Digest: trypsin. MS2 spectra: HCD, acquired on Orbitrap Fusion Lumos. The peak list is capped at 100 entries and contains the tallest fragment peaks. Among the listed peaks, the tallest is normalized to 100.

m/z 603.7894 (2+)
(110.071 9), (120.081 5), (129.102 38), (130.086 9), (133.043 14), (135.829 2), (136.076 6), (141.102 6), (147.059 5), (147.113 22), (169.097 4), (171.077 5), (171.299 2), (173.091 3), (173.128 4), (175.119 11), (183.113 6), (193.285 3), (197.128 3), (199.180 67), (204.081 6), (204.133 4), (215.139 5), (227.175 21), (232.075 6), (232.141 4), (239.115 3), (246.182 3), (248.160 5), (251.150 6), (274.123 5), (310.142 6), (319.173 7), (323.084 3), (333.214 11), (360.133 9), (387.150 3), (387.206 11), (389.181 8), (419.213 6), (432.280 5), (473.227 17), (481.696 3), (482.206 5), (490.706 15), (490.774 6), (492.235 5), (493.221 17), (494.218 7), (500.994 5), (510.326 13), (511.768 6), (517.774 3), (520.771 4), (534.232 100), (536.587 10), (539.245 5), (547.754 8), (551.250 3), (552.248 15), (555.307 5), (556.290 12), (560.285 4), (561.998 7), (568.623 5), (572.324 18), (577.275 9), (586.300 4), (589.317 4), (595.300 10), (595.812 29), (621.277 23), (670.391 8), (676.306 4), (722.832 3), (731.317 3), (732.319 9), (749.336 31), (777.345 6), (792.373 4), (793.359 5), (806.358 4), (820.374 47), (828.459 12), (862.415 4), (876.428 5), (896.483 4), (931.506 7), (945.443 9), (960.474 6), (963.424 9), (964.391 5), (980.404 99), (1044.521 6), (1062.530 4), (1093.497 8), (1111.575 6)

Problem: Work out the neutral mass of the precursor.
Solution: 1205.564 Da, from (m/z − 1.00728) × 2.

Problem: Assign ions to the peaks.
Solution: 175.119 y1, 232.141 y2, 319.173 y3, 493.221 y4, 621.277 y5, 749.336 y6, 820.374 y7, 980.404 y8, 490.706 y8^2, 1093.497 y9, 227.175 b2, 387.206 b3, 586.300 b5, 481.696 y8-18^2, 199.180 a2, 360.133 internal C(cam)AQ, 133.043 imm(C(cam))

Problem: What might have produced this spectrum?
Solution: IIC(cam)AQQC(pam)SGR
Confidence: probable, 90%